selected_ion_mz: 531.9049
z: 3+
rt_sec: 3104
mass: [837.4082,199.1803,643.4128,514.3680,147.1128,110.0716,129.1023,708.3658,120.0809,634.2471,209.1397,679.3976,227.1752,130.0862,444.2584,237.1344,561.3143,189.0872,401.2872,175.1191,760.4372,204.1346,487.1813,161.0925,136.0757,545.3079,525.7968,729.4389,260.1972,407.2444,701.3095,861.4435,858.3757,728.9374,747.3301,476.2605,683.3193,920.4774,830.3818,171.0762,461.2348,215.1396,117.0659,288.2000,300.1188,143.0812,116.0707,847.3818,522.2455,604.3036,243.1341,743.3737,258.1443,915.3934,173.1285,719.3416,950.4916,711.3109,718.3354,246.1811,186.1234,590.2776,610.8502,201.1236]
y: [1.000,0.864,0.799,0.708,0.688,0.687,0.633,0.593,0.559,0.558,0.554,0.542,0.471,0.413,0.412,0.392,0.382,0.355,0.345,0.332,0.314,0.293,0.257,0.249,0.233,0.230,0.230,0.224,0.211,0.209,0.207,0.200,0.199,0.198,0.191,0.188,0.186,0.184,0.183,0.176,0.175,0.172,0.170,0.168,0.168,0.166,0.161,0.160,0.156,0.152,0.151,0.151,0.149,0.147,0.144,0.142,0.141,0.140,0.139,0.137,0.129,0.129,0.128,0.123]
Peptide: HMM(+15.99)AFIEQEANEK
Chance of being right: 50%
Next best: HM(+15.99)MAFIEQEANEK (prob. 45%)
The doubt is over which residue is modified.
Measured neutral mass: 1592.693 Da
Identified fragments, assuming the first: [(110.0716, "Imm-H"), (120.0809, "Imm-F"), (129.1023, "y1-H2O"), (130.0862, "y1-NH3"), (147.1128, "y1"), (258.1443, "y2-H2O"), (461.2348, "y4"), (487.1813, "b4"), (590.2776, "y5"), (634.2471, "b5"), (701.3095, "y6-NH3"), (718.3354, "y6"), (719.3416, "a6"), (747.3301, "b6"), (847.3818, "y7")]

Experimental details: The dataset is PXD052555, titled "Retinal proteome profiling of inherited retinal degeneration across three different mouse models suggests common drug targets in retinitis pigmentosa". Biological source: Mus musculus. Sample conditions: material: retina; genotype: wild type; health: healthy; time: postnatal day 38; setting: dark rearing to postnatal day 28, then cyclic light rearing for 9 days; sex: male. Proteins were subjected to digestion with trypsin. Tandem mass spectra were obtained on Q Exactive by means of HCD fragmentation.